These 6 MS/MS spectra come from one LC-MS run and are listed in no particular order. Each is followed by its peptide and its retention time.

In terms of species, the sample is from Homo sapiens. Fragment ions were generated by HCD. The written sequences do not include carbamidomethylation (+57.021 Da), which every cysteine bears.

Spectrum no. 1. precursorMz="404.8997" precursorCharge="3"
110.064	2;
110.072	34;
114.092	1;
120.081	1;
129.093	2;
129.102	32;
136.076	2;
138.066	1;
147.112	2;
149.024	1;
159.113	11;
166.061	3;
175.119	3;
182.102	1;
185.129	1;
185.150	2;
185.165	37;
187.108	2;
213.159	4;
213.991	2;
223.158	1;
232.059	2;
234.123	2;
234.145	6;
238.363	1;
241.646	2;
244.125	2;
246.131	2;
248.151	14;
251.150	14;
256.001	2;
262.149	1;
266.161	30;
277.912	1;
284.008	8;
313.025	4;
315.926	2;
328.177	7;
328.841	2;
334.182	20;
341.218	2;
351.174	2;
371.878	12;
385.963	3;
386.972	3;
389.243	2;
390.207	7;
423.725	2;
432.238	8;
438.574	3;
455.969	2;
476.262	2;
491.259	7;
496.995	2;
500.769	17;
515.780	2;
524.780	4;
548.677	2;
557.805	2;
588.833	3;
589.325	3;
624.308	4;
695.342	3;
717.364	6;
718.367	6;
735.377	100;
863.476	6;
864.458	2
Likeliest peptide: VIHKPFTQSR
Assignment confidence: 99%
Annotated peaks:
ion	m/z
immonium H	110.07
immonium F	120.08
y1	175.12
a2	185.17
b2	213.16
y4^2+	246.13
IH internal	251.15
y2	262.15
HK internal	266.16
y8^3+	334.18
y9^3+	371.88
y3	390.21
y7-NH3^2+	423.73
y7^2+	432.24
y4	491.26
y8^2+	500.77
y6-H2O	717.36
y6	735.38
y7	863.48
Elution time: 24.0 minutes

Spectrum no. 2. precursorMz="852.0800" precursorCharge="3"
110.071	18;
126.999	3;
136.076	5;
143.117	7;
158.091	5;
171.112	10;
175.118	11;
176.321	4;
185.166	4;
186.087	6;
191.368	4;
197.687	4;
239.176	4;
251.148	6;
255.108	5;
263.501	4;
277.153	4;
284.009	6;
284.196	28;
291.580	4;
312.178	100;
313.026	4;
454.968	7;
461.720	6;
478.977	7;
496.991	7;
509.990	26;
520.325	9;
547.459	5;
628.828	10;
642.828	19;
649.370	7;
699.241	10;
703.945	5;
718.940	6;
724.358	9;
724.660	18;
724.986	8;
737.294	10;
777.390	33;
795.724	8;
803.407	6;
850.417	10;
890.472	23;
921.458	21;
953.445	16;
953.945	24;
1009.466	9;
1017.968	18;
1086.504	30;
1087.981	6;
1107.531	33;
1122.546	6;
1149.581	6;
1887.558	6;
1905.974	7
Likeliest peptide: AVLVHEGQANAGHYWAYIFDHR
Assignment confidence: 99%
Annotated peaks:
ion	m/z
immonium H	110.07
immonium Y	136.08
a2	143.12
y1-NH3	158.09
b2	171.11
y1	175.12
GQ internal	186.09
YI internal	277.15
b3	284.20
y2	312.18
b5	520.33
b13^2+	642.83
b6	649.37
b14^2+	724.36
y6	850.42
y7	921.46
y16^2+	953.45
y16^2+ 13C	953.95
y17-NH3^2+	1009.47
y17^2+	1017.97
y18^2+	1086.50
y8	1107.53
Elution time: 45.8 minutes

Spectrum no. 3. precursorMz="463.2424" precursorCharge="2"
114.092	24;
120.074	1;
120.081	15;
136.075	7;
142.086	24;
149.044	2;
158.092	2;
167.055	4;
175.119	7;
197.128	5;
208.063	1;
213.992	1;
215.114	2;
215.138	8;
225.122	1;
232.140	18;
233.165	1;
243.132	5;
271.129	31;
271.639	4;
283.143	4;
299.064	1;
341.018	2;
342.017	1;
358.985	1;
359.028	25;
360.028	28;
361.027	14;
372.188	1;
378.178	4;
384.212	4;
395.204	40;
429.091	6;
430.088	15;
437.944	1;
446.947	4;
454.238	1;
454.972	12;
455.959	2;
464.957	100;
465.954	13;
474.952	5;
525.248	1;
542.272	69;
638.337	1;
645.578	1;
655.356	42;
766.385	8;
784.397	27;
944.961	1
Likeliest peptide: (+42.01)-VELFYGR
Assignment confidence: 99%
Annotated peaks:
ion	m/z
a1	114.09
immonium F	120.08
immonium Y	136.08
b1	142.09
y1-NH3	158.09
y1	175.12
y2-NH3	215.11
y2	232.14
a2	243.13
b2	271.13
y4^2+	271.64
y3-NH3	378.18
b3	384.21
y3	395.20
p-H2O^2+	454.24
y4-NH3	525.25
y4	542.27
y5	655.36
y6-H2O	766.39
y6	784.40
Elution time: 50.6 minutes

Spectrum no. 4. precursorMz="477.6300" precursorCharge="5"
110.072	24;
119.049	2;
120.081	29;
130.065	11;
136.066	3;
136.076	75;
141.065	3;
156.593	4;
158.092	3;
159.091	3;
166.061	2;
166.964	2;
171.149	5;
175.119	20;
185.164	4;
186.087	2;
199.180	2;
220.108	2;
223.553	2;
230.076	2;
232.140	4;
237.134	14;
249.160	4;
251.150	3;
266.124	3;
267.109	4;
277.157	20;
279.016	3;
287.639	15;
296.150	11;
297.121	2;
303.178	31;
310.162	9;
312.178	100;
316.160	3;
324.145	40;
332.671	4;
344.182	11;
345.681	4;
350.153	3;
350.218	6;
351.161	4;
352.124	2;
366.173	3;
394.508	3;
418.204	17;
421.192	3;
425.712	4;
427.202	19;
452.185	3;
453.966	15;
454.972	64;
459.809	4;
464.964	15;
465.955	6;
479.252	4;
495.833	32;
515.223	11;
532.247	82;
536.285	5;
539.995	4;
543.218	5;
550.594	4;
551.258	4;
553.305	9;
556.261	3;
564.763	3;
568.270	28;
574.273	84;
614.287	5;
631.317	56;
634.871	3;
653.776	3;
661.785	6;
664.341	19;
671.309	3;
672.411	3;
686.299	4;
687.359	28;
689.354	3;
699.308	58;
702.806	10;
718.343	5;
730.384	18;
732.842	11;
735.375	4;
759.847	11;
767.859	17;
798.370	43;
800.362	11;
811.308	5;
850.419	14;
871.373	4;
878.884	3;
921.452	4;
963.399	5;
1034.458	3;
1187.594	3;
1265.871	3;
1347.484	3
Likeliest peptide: LVHEGQANAGHYWAYIFDHR
Assignment confidence: 99%
Annotated peaks:
ion	m/z
immonium H	110.07
immonium F	120.08
immonium Y	136.08
y2^2+	156.59
y1-NH3	158.09
immonium W	159.09
y1	175.12
a2	185.16
GQ internal	186.09
VH internal	237.13
AGH internal	266.12
HE internal	267.11
y4^2+	287.64
y2	312.18
b6^2+	332.67
y5^2+	344.18
b3	350.22
y6^2+	425.71
y3	427.20
HEGQ internal	452.19
b5	536.29
y13^3+	550.59
y4-H2O	556.26
y4	574.27
b6	664.34
y5	687.36
b7-NH3	718.34
y11^2+	732.84
b7	735.38
y12-NH3^2+	759.85
b14^2+	767.86
y6	850.42
y7	921.45
Elution time: 44.4 minutes

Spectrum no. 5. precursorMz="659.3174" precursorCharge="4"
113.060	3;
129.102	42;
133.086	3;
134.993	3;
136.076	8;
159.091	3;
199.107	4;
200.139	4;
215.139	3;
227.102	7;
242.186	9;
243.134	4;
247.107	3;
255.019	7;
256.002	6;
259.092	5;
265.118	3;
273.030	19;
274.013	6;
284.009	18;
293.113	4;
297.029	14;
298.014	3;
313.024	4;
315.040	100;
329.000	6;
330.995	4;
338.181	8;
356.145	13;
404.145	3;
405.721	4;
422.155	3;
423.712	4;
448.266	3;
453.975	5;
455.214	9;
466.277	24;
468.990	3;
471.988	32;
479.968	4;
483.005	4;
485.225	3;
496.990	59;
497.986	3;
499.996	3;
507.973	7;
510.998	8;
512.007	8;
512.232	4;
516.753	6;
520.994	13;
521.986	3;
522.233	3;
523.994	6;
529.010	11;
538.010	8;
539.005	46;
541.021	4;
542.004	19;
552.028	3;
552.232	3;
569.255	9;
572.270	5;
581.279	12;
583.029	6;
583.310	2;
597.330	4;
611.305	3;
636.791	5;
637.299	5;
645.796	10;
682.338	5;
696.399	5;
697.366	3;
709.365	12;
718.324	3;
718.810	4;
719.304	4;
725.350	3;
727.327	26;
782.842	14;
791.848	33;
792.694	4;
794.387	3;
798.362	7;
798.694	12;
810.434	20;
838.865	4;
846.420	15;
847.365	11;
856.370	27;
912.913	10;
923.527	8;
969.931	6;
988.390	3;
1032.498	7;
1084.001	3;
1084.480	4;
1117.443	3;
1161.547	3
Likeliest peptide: IKPEEVNLEEYEEWHQDYRK
Assignment confidence: 99%
Annotated peaks:
ion	m/z
y1-H2O	129.10
immonium Y	136.08
immonium W	159.09
b2	242.19
PEE internal	356.15
EEY-H2O internal	404.15
b7^2+	405.72
EEY internal	422.16
y6^2+	423.71
y3-H2O	448.27
PEEV internal	455.21
y3	466.28
y10^3+	485.23
y7^2+	516.75
PEEVN internal	569.26
y8-H2O^2+	572.27
y8^2+	581.28
b5	597.33
y9-H2O^2+	636.79
y9-H2O^2+ 13C	637.30
y9^2+	645.80
PEEVNL internal	682.34
b6	696.40
y5	709.37
y10-H2O^2+	718.32
y10-NH3^2+	718.81
y10^2+	727.33
y11-H2O^2+	782.84
y11^2+	791.85
y18^3+	798.36
y18^3+ 13C	798.69
b7	810.43
y6	846.42
y12-H2O^2+	847.37
y12^2+	856.37
y13^2+	912.91
b8	923.53
y14^2+	969.93
y7	1032.50
y16^2+	1084.00
y8	1161.55
Elution time: 38.9 minutes

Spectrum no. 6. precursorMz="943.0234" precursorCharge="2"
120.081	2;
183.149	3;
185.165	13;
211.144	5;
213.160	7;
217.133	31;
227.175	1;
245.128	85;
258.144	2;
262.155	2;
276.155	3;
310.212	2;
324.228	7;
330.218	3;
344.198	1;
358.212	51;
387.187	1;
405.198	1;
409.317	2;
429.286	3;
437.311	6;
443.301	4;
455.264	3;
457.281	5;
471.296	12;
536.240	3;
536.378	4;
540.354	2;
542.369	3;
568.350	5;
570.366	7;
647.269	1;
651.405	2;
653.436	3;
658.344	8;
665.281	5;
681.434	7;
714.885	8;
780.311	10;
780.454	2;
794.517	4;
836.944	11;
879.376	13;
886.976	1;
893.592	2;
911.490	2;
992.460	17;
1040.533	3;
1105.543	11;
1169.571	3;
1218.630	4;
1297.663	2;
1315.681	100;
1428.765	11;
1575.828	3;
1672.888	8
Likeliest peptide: IVPFLPLLLVDEMEEK
Assignment confidence: 99%
Annotated peaks:
ion	m/z
immonium F	120.08
LP-CO internal	183.15
a2	185.17
LP internal	211.14
b2	213.16
PF-CO internal	217.13
LL internal	227.18
PF internal	245.13
y2-H2O	258.14
y2	276.16
b3	310.21
LPL internal	324.23
VPF internal	344.20
PFL internal	358.21
y3-H2O	387.19
y3	405.20
a4	429.29
LPLL internal	437.31
PFLP internal	455.26
b4	457.28
FLPL internal	471.30
y4	536.24
PLLLV internal	536.38
a5	542.37
PFLPL internal	568.35
b5	570.37
y5-H2O	647.27
PLLLVD internal	651.41
y11^2+	658.34
y5	665.28
PFLPLL internal	681.43
y12^2+	714.89
y6	780.31
y14^2+	836.94
y7	879.38
b8	893.59
y8	992.46
y9	1105.54
y10	1218.63
y11-H2O	1297.66
y11	1315.68
y12	1428.77
y13	1575.83
y14	1672.89
Elution time: 57.6 minutes